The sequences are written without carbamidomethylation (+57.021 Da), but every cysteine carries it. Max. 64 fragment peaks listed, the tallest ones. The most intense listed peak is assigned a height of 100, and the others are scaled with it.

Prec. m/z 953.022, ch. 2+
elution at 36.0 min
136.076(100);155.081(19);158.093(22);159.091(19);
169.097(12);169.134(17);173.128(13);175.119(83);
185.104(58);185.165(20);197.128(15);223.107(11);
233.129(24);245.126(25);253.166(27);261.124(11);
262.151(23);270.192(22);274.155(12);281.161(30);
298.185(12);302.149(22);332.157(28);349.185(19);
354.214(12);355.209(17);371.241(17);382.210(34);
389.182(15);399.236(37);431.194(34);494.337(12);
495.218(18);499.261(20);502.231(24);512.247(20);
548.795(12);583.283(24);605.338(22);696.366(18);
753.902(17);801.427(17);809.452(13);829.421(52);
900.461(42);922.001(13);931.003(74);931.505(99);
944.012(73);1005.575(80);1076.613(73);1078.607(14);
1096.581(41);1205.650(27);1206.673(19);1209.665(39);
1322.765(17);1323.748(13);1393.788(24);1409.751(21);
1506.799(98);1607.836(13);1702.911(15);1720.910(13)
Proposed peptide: [Formyl]-RLTPGFEAPVLLAYSSR
ID confidence: 90%
Molecular formula: C87H137N23O25
Calculated mass: 1904.0156 Da
Matched intensity: 76%
Backbone bonds with an ion: 15 of 16
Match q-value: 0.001
Order not shown by the fragments: G5-F6
Identified fragments: 175.12 = y1; 262.15 = y2; 349.19 = y3; 512.25 = y4; 583.28 = y5; 696.37 = y6; 809.45 = y7; 1005.58 = y9; 1076.61 = y10; 1205.65 = y11; 1409.75 = y13; 1506.80 = y14; 753.90 = y14^2+; 1607.84 = y15; 185.10 = b1; 298.19 = b2; 399.24 = b3; 829.42 = b7; 900.46 = b8; 499.26 = b9^2+; 1096.58 = b10; 548.80 = b10^2+; 1209.67 = b11; 605.34 = b11^2+; 1393.79 = b13; 158.09 = y1-NH3; 245.13 = y2-NH3; 332.16 = y3-NH3; 495.22 = y4-NH3; 1702.91 = y16-H2O; 281.16 = b2-NH3; 382.21 = b3-NH3; 270.19 = a2; 371.24 = a3; 801.43 = a7; 944.01 = parent-H2O^2+; 155.08 = int. PG; 169.10 = int. AP; 169.13 = int. PV-CO; 197.13 = int. PV; 302.15 = int. PGF; 431.19 = int. PGFE; 494.34 = int. PVLLA; 502.23 = int. PGFEA; 136.08 = Y immonium

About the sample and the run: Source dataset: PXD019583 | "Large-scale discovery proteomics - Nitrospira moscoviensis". Species sampled: Nitrospira moscoviensis. Sample details: strain: M-1; genome: NZ_CP011801.1; material: cells; medium: NOB mineral salts medium with nitrite; setting: membrane bioreactor, steady state; extract: membrane protein fraction (DDM solubilised). Digestion was done with trypsin. Which instrument? Q Exactive.